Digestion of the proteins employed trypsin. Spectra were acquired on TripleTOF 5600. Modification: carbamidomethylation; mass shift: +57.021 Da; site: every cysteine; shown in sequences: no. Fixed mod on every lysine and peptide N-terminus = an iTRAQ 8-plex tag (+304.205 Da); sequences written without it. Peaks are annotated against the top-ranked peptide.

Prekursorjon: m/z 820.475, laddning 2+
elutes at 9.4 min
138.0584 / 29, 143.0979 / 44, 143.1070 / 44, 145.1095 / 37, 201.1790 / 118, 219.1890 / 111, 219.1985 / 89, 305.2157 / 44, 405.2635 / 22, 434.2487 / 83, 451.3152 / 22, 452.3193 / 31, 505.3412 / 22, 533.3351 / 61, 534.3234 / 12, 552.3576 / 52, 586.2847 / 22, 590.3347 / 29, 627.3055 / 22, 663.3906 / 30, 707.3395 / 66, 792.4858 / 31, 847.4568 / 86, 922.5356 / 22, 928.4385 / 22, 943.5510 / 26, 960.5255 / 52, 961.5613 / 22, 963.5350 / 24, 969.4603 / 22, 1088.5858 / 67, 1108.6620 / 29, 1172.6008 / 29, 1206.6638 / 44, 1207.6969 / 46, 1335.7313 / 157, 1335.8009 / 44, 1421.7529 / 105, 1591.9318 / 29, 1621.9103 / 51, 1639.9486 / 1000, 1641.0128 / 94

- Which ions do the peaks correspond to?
  451.32 y1 +K | 552.36 y2 +T | 922.54 y5 +EIQ | 1206.66 y8 +VGQ | 434.25 b1 +E | 590.33 b3 +VG | 847.46 b5 +QE | 960.53 b6 +I | 1088.59 b7 +Q | 663.39 y3-NH3 | 1172.60 b8-NH3

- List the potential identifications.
    EVGQEIQTK (confident)

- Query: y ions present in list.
  y1, y2, y5 and y8.

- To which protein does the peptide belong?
  Oleosin Ara h 10.0101 (Ahy_A06g029932, Q647G5), residues 154 to 162 (shared; other genes: 1).